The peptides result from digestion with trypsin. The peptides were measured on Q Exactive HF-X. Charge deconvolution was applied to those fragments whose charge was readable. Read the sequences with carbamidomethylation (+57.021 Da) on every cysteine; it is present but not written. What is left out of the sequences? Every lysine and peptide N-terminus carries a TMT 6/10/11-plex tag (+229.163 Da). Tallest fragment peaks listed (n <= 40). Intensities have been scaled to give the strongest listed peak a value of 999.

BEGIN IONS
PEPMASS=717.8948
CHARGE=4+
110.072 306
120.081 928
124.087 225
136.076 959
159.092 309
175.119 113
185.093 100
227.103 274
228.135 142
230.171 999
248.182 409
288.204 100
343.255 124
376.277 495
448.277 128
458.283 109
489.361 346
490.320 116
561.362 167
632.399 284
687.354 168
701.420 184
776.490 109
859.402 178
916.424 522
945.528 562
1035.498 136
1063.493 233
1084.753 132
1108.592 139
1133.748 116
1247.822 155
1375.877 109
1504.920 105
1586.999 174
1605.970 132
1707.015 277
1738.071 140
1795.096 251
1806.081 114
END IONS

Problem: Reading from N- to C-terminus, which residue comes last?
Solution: The residue is lysine (K).

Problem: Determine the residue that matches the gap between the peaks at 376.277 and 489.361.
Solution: Peak-to-peak difference 113.084; matches leucine or isoleucine (L/I), residue mass 113.084.

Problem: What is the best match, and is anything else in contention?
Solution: IDNDGDGFVTTEELKTWIK
Reliability: very high
Runners-up: none

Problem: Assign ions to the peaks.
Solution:
m/z 120.081: F immonium
m/z 159.092: W immonium
m/z 230.171: cleaved tag
m/z 343.255: b(1)
m/z 376.277: y(1)
m/z 458.283: b(2)
m/z 489.361: y(2)
m/z 687.354: b(4)
m/z 776.490: y(4)
m/z 859.402: b(6)
m/z 916.424: b(7)
m/z 1035.498: a(8)
m/z 1063.493: b(8)
m/z 1133.748: y(5)
m/z 1375.877: y(7)
m/z 1504.920: y(8)
m/z 1605.970: y(9)
m/z 1707.015: y(10)
m/z 1806.081: y(11)

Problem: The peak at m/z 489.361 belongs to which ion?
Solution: Ion: y(2). m/z: 489.361. Corresponds to the last 2 residues (IK), charge 1+.

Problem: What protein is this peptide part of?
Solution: Reticulocalbin-1 (RCN1, Q15293), residues 91 to 109.

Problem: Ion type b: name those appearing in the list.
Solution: b1, b2, b4, b6, b7 and b8.